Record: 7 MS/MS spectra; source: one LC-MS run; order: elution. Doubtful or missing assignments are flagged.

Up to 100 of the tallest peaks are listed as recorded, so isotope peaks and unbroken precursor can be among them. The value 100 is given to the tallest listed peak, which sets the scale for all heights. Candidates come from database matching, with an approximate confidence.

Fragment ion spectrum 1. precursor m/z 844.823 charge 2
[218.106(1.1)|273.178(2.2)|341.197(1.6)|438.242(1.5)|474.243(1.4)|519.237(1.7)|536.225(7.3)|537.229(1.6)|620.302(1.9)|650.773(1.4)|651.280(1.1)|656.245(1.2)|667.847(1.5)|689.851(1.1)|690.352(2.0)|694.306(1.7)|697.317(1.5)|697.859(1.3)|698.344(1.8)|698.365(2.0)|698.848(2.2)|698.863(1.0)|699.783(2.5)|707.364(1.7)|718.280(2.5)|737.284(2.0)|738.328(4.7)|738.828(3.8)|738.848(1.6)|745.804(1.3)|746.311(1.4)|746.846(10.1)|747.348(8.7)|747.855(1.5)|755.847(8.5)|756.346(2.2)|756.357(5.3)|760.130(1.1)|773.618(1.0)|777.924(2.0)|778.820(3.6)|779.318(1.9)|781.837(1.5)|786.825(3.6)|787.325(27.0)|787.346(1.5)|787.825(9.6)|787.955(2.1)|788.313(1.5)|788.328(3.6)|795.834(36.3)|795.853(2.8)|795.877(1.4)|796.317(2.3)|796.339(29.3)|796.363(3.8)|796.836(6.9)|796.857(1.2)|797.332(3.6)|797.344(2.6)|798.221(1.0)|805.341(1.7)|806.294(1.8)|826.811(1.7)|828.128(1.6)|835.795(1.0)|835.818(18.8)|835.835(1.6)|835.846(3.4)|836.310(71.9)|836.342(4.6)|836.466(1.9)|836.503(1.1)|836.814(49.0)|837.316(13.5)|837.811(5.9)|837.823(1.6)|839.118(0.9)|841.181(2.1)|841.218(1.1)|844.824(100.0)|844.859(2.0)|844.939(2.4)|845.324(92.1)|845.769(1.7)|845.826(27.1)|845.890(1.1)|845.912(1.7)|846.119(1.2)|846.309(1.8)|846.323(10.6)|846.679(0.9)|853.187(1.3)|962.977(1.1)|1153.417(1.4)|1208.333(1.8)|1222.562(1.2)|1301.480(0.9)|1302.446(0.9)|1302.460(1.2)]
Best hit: no reliable match

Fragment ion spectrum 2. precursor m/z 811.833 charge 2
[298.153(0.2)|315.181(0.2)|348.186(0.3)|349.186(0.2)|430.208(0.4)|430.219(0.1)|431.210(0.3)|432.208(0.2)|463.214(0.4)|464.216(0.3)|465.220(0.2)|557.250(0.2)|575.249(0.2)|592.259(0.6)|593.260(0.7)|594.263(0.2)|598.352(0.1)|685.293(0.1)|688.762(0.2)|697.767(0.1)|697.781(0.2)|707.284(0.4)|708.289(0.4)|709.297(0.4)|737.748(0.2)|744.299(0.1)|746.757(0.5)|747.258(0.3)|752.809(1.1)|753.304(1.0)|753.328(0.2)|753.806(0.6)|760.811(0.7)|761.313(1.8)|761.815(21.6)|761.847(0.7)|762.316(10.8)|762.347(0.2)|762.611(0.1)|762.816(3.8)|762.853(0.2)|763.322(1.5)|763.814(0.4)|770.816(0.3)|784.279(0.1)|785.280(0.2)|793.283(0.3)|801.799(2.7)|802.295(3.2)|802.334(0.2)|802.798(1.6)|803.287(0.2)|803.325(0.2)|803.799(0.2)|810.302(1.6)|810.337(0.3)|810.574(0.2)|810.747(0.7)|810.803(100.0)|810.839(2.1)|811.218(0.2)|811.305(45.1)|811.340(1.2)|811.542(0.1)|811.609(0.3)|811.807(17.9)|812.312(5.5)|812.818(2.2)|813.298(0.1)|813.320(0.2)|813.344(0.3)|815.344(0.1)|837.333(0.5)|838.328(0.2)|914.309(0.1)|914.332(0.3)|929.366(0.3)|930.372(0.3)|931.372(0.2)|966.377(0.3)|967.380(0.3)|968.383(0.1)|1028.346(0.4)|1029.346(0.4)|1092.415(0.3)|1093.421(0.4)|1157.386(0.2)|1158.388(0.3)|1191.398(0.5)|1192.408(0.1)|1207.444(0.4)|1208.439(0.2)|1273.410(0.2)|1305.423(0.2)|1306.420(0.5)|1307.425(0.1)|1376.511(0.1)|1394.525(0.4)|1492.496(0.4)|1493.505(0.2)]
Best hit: EQGTGNSYTDTS(+79.97)GPK as its M+1 isotope
P(correct): 25%
Lower-ranked matches: EQGTGNSYTDT(+79.97)SGPK as its M+1 isotope (confidence 10%); EQGTGNSYT(+79.97)DTSGPK as its M+1 isotope (confidence 10%)
Positional isomers that this scan does not fully resolve.
Fragment matches (best match):
- b(8), 837.33
- y(8)-H2O, 930.37
- y(8)-H2O M+1, 931.37

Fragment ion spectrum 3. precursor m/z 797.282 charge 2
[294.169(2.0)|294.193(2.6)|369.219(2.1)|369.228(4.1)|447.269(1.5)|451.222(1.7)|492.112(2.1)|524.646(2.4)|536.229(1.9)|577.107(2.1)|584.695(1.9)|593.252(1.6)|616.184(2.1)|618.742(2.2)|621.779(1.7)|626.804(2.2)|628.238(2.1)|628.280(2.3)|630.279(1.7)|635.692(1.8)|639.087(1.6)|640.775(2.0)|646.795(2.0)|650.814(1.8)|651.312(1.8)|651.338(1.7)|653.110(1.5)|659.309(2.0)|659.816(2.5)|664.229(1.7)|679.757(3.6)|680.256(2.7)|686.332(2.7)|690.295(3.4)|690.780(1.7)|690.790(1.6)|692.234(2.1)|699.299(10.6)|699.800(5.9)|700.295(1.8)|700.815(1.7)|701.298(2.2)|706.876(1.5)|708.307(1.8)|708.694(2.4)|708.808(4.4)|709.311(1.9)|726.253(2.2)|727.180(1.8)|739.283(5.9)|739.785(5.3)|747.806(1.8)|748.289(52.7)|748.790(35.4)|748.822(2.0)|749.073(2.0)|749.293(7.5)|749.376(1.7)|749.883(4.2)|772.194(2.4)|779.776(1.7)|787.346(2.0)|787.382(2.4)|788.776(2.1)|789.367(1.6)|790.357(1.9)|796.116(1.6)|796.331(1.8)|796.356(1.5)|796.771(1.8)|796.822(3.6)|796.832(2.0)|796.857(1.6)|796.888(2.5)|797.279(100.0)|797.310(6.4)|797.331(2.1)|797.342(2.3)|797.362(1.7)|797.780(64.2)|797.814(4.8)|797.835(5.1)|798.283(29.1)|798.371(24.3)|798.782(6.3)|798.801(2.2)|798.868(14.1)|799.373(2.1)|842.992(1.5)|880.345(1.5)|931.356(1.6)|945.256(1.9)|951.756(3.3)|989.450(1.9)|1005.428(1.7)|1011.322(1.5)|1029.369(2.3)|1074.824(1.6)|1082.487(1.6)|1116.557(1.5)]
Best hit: HRS(+79.97)SDS(+79.97)DLS(+79.97)PPR
P(correct): 15%
Lower-ranked matches: HRSS(+79.97)DS(+79.97)DLS(+79.97)PPR (confidence 10%)
Positional isomers that this scan does not fully resolve.
Fragment matches (best match):
- y(3), 369.23
- y(4), 536.23
- b(2), 294.17
- b(7), 945.26
- p-H3PO4++, 748.29
- p-NH3++, 788.78
- p++, 797.28
- p-H3PO4++ M+1, 748.79
- p-H3PO4++ M+2, 749.29

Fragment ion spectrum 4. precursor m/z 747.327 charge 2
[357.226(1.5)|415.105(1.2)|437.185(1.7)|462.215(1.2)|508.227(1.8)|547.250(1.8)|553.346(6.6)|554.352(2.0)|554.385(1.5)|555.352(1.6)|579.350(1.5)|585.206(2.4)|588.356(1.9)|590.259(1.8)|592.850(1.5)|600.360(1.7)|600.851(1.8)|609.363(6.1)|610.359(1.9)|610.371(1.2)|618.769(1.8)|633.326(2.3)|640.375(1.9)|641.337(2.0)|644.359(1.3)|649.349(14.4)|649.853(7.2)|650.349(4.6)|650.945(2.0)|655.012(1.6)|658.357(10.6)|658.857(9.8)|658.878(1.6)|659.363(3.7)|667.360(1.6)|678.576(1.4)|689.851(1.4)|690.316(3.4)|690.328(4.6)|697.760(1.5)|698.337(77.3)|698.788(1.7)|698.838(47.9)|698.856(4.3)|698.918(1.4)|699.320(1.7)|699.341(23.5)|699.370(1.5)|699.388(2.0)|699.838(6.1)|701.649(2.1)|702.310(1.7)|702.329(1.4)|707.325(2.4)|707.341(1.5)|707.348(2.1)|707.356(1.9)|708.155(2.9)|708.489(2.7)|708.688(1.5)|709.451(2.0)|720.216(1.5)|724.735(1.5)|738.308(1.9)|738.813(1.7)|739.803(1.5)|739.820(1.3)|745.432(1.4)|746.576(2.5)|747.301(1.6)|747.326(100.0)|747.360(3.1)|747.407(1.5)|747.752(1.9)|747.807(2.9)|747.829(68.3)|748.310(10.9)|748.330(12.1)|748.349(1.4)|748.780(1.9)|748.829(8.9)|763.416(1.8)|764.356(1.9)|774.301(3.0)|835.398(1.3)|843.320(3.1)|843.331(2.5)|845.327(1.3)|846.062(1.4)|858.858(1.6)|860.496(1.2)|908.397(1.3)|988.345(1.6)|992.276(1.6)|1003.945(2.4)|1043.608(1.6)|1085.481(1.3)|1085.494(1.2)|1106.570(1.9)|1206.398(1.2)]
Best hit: unassigned

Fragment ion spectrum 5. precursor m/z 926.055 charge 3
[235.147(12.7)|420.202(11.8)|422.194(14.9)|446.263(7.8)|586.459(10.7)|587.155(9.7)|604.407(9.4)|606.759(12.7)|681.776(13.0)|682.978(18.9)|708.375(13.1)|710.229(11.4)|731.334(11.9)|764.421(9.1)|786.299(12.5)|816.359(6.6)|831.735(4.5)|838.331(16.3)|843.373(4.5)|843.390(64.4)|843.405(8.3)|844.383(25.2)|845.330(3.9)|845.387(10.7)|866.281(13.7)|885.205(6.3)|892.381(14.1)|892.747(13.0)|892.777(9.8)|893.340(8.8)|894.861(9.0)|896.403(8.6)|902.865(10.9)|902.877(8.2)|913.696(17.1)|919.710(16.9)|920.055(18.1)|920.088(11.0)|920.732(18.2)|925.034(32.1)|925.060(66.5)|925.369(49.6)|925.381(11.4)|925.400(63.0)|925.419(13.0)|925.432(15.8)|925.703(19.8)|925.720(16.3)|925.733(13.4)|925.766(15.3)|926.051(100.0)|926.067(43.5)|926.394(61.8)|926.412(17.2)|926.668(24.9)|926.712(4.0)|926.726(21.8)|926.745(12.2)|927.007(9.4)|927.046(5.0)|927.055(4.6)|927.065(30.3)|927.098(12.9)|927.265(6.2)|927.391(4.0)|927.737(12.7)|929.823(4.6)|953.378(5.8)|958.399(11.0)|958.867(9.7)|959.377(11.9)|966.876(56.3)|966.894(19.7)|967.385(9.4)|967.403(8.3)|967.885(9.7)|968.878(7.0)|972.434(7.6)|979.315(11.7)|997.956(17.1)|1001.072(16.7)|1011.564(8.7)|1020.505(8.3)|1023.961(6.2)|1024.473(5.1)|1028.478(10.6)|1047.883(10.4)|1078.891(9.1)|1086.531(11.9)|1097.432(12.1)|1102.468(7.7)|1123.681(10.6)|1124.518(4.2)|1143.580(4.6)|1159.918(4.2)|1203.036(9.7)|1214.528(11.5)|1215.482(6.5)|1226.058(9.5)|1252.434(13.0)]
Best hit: not identified

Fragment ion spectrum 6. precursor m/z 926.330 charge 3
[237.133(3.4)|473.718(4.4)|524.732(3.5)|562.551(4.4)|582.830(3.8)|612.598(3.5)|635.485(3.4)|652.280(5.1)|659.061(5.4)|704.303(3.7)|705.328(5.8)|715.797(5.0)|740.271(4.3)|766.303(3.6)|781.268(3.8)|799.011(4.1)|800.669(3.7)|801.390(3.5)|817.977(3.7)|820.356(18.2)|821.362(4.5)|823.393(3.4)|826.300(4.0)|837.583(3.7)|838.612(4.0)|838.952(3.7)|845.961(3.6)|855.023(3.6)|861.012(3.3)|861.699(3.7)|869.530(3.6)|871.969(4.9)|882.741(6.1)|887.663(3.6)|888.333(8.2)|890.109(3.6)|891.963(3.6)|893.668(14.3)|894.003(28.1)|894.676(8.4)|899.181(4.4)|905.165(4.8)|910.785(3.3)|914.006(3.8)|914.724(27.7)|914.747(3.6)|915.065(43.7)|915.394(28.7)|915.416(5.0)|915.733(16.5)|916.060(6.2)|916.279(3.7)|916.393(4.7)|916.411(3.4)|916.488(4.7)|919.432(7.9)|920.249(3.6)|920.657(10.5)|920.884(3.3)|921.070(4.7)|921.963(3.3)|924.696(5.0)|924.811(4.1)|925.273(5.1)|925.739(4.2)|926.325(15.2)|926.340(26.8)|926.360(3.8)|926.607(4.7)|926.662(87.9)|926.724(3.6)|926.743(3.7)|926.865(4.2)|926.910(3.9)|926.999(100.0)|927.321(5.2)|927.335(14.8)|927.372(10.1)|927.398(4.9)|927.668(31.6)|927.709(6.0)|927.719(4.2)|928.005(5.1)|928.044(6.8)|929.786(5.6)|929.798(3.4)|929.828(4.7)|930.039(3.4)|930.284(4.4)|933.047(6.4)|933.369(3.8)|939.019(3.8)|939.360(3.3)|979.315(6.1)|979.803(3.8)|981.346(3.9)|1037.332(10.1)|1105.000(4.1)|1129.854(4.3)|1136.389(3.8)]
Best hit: KVHPYEDS(+79.97)DS(+79.97)S(+79.97)EDEVDWQDTR
P(correct): 20%
Lower-ranked matches: KVHPY(+79.97)EDSDS(+79.97)S(+79.97)EDEVDWQDTR (confidence 10%)
Positional isomers that this scan does not fully resolve.
Fragment matches (best match):
- y(5), 705.33
- y(6), 820.36
- y(7), 919.43
- y(8)++, 524.73
- b(14)++, 929.79
- b(15)++, 979.32
- b(17)++, 1129.85
- p-H3PO4+++, 893.67
- p-NH3+++, 920.66
- p+++, 926.33
- y(6) M+1, 821.36
- p-H3PO4+++ M+1, 894.00

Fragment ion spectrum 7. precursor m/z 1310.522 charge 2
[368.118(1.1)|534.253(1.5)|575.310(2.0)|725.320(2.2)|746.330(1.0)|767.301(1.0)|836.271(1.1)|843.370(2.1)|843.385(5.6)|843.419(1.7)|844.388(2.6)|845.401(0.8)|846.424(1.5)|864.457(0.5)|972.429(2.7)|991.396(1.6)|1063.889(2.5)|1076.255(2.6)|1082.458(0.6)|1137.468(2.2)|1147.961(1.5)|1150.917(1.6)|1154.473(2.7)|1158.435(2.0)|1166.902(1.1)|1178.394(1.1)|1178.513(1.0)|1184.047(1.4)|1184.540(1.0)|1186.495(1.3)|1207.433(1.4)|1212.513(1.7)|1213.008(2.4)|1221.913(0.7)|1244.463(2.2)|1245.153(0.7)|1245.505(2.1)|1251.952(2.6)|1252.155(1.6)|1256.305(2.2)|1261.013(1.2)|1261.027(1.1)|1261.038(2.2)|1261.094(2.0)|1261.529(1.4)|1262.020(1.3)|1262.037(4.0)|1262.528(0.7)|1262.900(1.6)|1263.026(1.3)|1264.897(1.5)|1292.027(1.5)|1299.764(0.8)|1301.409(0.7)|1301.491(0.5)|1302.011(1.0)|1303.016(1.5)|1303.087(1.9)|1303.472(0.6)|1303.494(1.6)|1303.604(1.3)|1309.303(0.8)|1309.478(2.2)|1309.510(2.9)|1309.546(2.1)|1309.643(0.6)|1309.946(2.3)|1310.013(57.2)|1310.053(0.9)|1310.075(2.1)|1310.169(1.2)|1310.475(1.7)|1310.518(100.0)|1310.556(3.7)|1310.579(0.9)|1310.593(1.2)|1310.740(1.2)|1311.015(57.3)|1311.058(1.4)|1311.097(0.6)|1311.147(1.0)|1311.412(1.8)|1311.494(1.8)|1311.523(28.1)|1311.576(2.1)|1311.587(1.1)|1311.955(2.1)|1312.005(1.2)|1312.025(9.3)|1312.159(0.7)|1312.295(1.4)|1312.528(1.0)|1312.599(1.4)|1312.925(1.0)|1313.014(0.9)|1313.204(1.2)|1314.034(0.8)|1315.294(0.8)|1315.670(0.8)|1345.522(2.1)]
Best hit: YGLLQS(+79.97)SDNSEDEEEPPDNADSK as its M+1 isotope
P(correct): 30%
Lower-ranked matches: YGLLQSS(+79.97)DNSEDEEEPPDNADSK as its M+1 isotope (confidence 30%); YGLLQSSDNS(+79.97)EDEEEPPDNADSK as its M+1 isotope (confidence 20%)
Positional isomers that this scan does not fully resolve.
Fragment matches (best match):
- y(5), 534.25
- y(7), 746.33
- y(8), 843.39
- y(9), 972.43
- y(12), 1345.52
- b(5), 575.31
- y(11)-H2O, 1212.51
- p-H3PO4++, 1261.03
- p-NH3++, 1301.49
- p++, 1310.01
- y(8) M+1, 844.39
- p-H3PO4++ M+1, 1261.53
- p-H3PO4++ M+2, 1262.02
- p-H3PO4++ M+2, 1262.04
- p-H3PO4++ M+3, 1262.53

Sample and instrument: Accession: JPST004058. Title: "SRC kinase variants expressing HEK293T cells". Taxonomy: Homo sapiens. Experimental condition: strain: HEK293T; material: cell lysate; extract: TiO2 phosphopeptide enrichment; genotype: GFP only (control). Enzyme: trypsin.